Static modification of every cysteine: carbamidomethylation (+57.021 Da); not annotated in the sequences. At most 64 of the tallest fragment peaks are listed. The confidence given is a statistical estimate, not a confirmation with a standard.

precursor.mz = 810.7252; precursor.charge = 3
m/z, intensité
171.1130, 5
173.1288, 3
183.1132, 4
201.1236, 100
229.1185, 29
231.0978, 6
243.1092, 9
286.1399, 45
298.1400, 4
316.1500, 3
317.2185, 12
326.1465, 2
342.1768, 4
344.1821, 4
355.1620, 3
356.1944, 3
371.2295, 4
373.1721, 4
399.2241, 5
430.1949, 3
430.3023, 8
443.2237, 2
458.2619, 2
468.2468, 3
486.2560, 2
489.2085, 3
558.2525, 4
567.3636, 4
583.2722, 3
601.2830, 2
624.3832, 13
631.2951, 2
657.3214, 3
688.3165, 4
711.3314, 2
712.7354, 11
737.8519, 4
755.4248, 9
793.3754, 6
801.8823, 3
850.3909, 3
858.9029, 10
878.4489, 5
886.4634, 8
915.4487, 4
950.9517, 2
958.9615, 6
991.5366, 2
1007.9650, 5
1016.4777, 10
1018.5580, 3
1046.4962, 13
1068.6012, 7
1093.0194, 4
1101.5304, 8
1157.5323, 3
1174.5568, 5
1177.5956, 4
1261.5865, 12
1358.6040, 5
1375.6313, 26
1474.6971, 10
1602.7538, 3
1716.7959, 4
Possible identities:
1. DIGLDSLNQVNSQCMMGHLGIK - 0.99
Mods: only the fixed ones | Elemental formula: C100H168N30O34S3 | Theoretical neutral mass: 2429.1501 Da | Precursor mass error: +1.5 ppm | Intensity explained: 85% | Backbone bonds with an ion: 18 of 21 | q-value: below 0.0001 | From protein: 1,4-dihydroxy-2-naphthoyl-CoA hydrolase (menI, A0A6L9JEM7) | Organism: Photorhabdus laumondii | Order taken from the database: D1-I2, G20-K22
Explained peaks: y3 at 317.2185, y4 at 430.3023, y5 at 567.3636, y6 at 624.3832, y7 at 755.4248, y8 at 886.4634, y9 at 1046.4962, y10 at 1174.5568, y11 at 1261.5865, y11++ at 631.2951, y12 at 1375.6313, y12++ at 688.3165, y13 at 1474.6971, y13++ at 737.8519, y14 at 1602.7538, y14++ at 801.8823, y15 at 1716.7959, y15++ at 858.9029, y16++ at 915.4487, y17++ at 958.9615, y18++ at 1016.4777, y20++ at 1101.5304, b2 at 229.1185, b3 at 286.1399, b4 at 399.2241, b6 at 601.2830, y10-NH3 at 1157.5323, y12-NH3 at 1358.6040, y14-NH3++ at 793.3754, y15-NH3++ at 850.3909, y18-NH3++ at 1007.9650, y20-NH3++ at 1093.0194, b6-H2O at 583.2722, a2 at 201.1236, a4 at 371.2295, internal IG at 171.1130, internal NQ at 243.1092, internal LDS-H2O at 298.1400, internal LDS at 316.1500, internal NQV at 342.1768, internal LNQ at 356.1944, internal GLDS at 373.1721, internal DSLN at 430.1949, internal SLNQ at 443.2237

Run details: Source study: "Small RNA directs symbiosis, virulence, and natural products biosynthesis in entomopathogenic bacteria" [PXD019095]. The sample derives from Photorhabdus laumondii. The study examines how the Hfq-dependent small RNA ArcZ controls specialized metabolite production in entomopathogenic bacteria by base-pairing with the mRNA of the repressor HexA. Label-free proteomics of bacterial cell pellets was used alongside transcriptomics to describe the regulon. Protease: trypsin. Acquisition instrument: Q Exactive.